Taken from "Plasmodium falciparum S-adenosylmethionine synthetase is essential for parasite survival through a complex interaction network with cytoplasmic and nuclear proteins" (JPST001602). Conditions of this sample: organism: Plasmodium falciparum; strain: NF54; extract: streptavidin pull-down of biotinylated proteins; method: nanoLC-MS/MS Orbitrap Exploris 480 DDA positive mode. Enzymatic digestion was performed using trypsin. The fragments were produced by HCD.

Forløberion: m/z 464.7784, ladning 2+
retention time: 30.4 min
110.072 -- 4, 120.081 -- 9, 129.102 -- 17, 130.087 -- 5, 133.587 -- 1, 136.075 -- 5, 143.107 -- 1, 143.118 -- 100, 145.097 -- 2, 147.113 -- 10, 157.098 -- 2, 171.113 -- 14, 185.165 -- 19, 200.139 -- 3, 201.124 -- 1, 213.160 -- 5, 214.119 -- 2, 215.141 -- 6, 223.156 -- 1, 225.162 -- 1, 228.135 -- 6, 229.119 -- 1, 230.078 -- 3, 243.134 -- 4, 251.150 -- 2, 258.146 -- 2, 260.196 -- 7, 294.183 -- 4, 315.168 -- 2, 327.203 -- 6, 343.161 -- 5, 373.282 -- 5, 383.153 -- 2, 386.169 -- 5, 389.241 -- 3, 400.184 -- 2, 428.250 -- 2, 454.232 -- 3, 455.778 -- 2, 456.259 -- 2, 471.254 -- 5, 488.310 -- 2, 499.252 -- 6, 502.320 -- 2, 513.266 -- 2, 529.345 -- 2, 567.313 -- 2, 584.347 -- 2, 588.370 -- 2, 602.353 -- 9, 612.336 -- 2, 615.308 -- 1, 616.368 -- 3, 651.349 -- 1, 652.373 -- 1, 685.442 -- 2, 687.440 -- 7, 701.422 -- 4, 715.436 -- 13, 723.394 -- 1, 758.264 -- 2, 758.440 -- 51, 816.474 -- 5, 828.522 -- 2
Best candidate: GIGVNDLLK - almost certain
Molecular formula: C41H73N11O13; Monoisotopic mass: 927.5389 Da; Precursor error: +3.6 ppm; Share of listed intensity explained: 65%; Cleavages seen: 7 of 8; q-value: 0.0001
Fragment annotation: 129.102 [y1-H2O], 130.087 [y1-NH3], 143.118 [a2], 147.113 [y1], 157.098 [internal-GV], 171.113 [b2], 200.139 [a3], 201.124 [internal-DL-CO], 214.119 [internal-VN], 228.135 [b3], 229.119 [internal-DL], 230.078 [internal-ND], 260.196 [y2], 327.203 [b4], 343.161 [internal-NDL], 373.282 [y3], 386.169 [internal-GVND], 455.778 [precursor-H2O²⁺], 456.259 [precursor-NH3²⁺], 488.310 [y4], 584.347 [y5-H2O], 602.353 [y5], 651.349 [b7-H2O], 701.422 [y6], 758.440 [y7]